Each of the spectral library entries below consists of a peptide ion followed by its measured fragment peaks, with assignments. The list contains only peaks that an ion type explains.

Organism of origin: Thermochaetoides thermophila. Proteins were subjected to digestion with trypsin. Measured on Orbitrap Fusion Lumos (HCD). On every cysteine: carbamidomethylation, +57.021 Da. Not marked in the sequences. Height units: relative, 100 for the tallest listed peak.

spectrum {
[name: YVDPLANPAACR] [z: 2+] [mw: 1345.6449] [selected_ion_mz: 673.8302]
[183.149,12] [internal-PL-CO] [185.092,3] [internal-DP-CO] [211.144,11] [internal-PL] [212.104,2] [internal-NP]
[213.087,10] [internal-DP] [235.144,63] [a2] [263.139,16] [b2] [282.181,8] [internal-PLA]
[326.171,9] [internal-DPL] [335.149,2] [y2] [378.166,16] [b3] [396.224,6] [internal-PLAN]
[397.208,7] [internal-DPLA] [406.186,3] [y3] [477.223,3] [y4] [485.250,35] [y9 2+]
[534.248,2] [y10-NH3 2+] [542.765,6] [y10 2+] [557.248,6] [y5-NH3] [574.276,55] [y5]
[588.304,2] [b5] [659.339,3] [b6] [671.291,4] [y6-NH3] [688.319,47] [y6]
[759.356,52] [y7] [872.440,16] [y8] [952.461,3] [y9-NH3] [969.492,100] [y9]
[1084.519,56] [y10] [1183.588,3] [y11]
}
ID confidence: very strong, 99%

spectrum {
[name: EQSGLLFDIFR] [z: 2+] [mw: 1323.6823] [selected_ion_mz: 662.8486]
[240.097,39] [b2-H2O] [241.082,12] [b2-NH3] [322.186,13] [y2] [384.151,26] [b4-H2O]
[435.271,23] [y3] [497.235,13] [b5-H2O] [550.299,32] [y4] [697.366,75] [y5]
[810.451,96] [y6] [923.532,15] [y7] [980.557,36] [y8] [1067.589,100] [y9]
}
ID confidence: very strong, 99%

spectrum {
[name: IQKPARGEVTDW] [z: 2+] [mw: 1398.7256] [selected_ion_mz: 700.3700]
[205.097,22] [y1] [225.123,10] [b2-NH3] [242.150,38] [b2] [320.124,15] [y2]
[579.798,14] [y10 2+] [598.325,14] [b11 2+] [634.822,10] [y11-H2O 2+] [635.315,8] [y11-NH3 2+]
[880.500,9] [b8] [979.570,13] [b9] [1030.494,100] [y9] [1158.588,39] [y10]
[1195.638,20] [b11] [1269.629,6] [y11-NH3]
}
ID confidence: very strong, 99%

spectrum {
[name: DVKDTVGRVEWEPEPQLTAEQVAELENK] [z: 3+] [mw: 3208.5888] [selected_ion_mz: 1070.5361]
[187.108,17] [a2] [198.124,9] [internal-PQ-CO] [199.108,9] [internal-EP-CO] [209.092,6] [internal-EP-H2O]
[226.119,61] [internal-PQ] [227.103,19] [internal-EP] [243.145,4] [y2-H2O] [244.129,11] [y2-NH3]
[261.156,29] [y2] [324.155,6] [internal-PEP] [339.202,24] [internal-PQL] [343.197,5] [b3]
[372.188,11] [y3-H2O] [390.199,12] [y3] [440.251,8] [internal-PQLT] [452.214,8] [internal-PEPQ]
[458.224,13] [b4] [503.282,26] [y4] [565.298,7] [internal-PEPQL] [632.325,19] [y5]
[640.330,11] [b6-H2O] [643.330,5] [b11 2+] [703.362,35] [y6] [707.852,25] [b12 2+]
[756.377,8] [b13 2+] [776.404,8] [y14-H2O 2+] [776.898,13] [y14-NH3 2+] [785.409,65] [y14 2+]
[802.430,19] [y7] [811.896,4] [b14-H2O 2+] [812.399,5] [b14-H2O 2+ M+1] [820.899,27] [b14 2+]
[871.463,8] [b8] [889.453,4] [y16-H2O 2+] [898.455,10] [y16 2+] [913.464,7] [y8-NH3]
[924.454,4] [b16-H2O 2+] [930.488,17] [y8] [933.456,12] [b16 2+] [942.535,4] [a9]
[970.529,6] [b9] [989.997,9] [b17 2+] [1059.532,31] [y9] [1064.866,5] [prec-NH3 3+]
[1067.535,8] [b19-NH3 2+] [1076.042,4] [b19 2+] [1099.573,23] [b10] [1130.568,43] [y10]
[1204.589,5] [b21 2+] [1231.615,69] [y11] [1257.652,5] [a11] [1276.632,6] [y22 2+]
[1285.650,19] [b11] [1344.698,45] [y12] [1376.692,7] [y24 2+] [1386.698,15] [a12]
[1397.677,5] [b12-NH3] [1414.694,100] [b12] [1425.704,4] [y25-NH3 2+] [1434.205,8] [y25 2+]
[1455.731,6] [y13-NH3] [1472.757,7] [y13] [1552.788,5] [y14-NH3] [1569.809,45] [y14]
[1612.793,16] [a14] [1623.769,6] [b14-NH3] [1640.789,73] [b14] [1795.904,16] [y16]
}
ID confidence: very strong, 98%

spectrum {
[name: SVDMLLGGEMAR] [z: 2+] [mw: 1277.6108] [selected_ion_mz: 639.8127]
[187.107,14] [b2] [199.180,4] [internal-LL-CO] [215.102,1] [internal-VD] [217.137,3] [internal-ML-CO]
[219.080,5] [internal-DM-CO] [227.175,6] [internal-LL] [229.130,1] [y2-NH3] [244.093,2] [internal-GGE]
[245.131,3] [internal-ML] [246.156,2] [y2] [247.075,12] [internal-DM] [284.123,1] [b3-H2O]
[302.135,55] [b3] [346.143,2] [internal-VDM] [357.177,11] [internal-LGGE] [360.159,10] [internal-DML]
[375.132,1] [internal-GGEM] [377.196,7] [y3] [405.181,4] [a4] [415.165,5] [b4-H2O]
[415.220,3] [y8-NH3 2+] [423.728,1] [y8 2+] [433.175,12] [b4] [473.244,2] [internal-DMLL]
[506.239,4] [y4] [518.265,6] [a5] [528.248,7] [b5-H2O] [546.259,6] [b5]
[563.260,16] [y5] [603.257,3] [y6-NH3] [620.282,100] [y6] [659.348,1] [b6]
[716.342,2] [y7-NH3] [733.366,96] [y7] [846.449,38] [y8] [977.490,20] [y9]
[1092.517,49] [y10]
}
ID confidence: very strong, 99%

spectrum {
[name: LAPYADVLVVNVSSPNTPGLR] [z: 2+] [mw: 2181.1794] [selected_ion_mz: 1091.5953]
[185.128,2] [b2] [185.165,2] [internal-VL-CO] [213.159,4] [internal-VL] [214.118,2] [internal-VN]
[233.128,21] [internal-PY-CO] [261.123,19] [internal-PY] [282.182,2] [b3] [286.141,2] [internal-ADV]
[328.187,4] [internal-DVL] [332.160,26] [internal-APY] [350.134,4] [internal-YAD] [399.223,5] [internal-ADVL]
[403.196,4] [internal-APYA] [417.249,3] [a4] [425.250,7] [y4-NH3] [427.254,2] [internal-DVLV]
[442.277,25] [y4] [445.245,3] [b4] [447.187,77] [internal-PYAD] [449.201,1] [internal-YADV]
[488.284,3] [a5] [516.281,4] [b5] [543.324,3] [y5] [546.256,30] [internal-PYADV]
[613.298,3] [b6-H2O] [659.339,34] [internal-PYADVL] [702.383,7] [a7] [712.365,4] [b7-H2O]
[730.377,19] [b7] [737.396,4] [y7-NH3] [754.420,37] [y7] [815.464,3] [a8]
[825.451,2] [b8-H2O] [841.452,21] [y8] [843.460,12] [b8] [911.457,2] [y9-NH3]
[928.485,63] [y9] [942.528,11] [b9] [1027.552,22] [y10] [1124.572,4] [y11-NH3]
[1125.565,4] [y11-NH3 M+1] [1141.595,75] [y11] [1155.638,2] [b11] [1223.640,6] [y12-NH3]
[1240.662,100] [y12] [1254.697,3] [b12] [1322.706,4] [y13-NH3] [1339.730,66] [y13]
[1435.791,4] [y14-NH3] [1452.815,58] [y14] [1551.885,10] [y15] [1552.886,13] [y15 M+1]
[1666.910,15] [y16] [1737.948,8] [y17] [1901.006,3] [y18]
}
ID confidence: very strong, 99%